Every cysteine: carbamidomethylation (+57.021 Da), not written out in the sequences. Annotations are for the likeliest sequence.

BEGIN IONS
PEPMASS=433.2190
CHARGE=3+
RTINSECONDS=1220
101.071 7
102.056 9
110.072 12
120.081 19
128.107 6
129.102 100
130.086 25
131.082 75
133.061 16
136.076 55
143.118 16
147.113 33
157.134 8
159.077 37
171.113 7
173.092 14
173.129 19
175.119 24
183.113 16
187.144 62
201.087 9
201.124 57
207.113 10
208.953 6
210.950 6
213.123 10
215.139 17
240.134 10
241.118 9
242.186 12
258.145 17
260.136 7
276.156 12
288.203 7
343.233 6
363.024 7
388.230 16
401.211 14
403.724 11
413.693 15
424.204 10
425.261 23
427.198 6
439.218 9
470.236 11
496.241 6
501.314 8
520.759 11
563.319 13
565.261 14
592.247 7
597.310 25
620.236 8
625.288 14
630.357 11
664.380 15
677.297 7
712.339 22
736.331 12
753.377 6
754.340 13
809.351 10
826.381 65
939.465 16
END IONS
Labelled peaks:
m/z 175.12: y1 +R
m/z 288.20: y2 +I
m/z 425.26: y3 +H
m/z 597.31: y5 +GD
m/z 712.34: y6 +D
m/z 826.38: y7 +N
m/z 413.69: y7^2+
m/z 939.47: y8 +L
m/z 470.24: y8^2+
m/z 520.76: y9^2+ +T
m/z 159.08: b2 +SA
m/z 258.15: b3 +V
m/z 809.35: y7-17
m/z 240.13: b3-18
m/z 131.08: a2
m/z 110.07: immonium H
Peptide matches:
1. SAVTLNDGDHIR	very likely
Error: -5.4 ppm; Protein: Transcriptional regulatory protein EmbR (embR, P9WGJ9); Position in protein: 359-370; Precursor neutral mass: 1296.635 Da

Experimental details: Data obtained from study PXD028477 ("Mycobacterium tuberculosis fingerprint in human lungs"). The study covers Homo sapiens and Mycobacterium tuberculosis H37Rv. EBC lyophilised; 35 µg protein in 5% SDS, TCEP/chloroacetamide, S-Trap trypsin digestion; nanoLC C18 50 cm, 60 min gradient, Q Exactive HF-X DDA top12 HCD; Mascot search against human and M. tuberculosis H37Rv. Conditions of this sample: material: exhaled breath condensate; extract: total protein, trypsin digest. The digestion used trypsin. The experiment used Q Exactive HF-X as its mass spectrometer.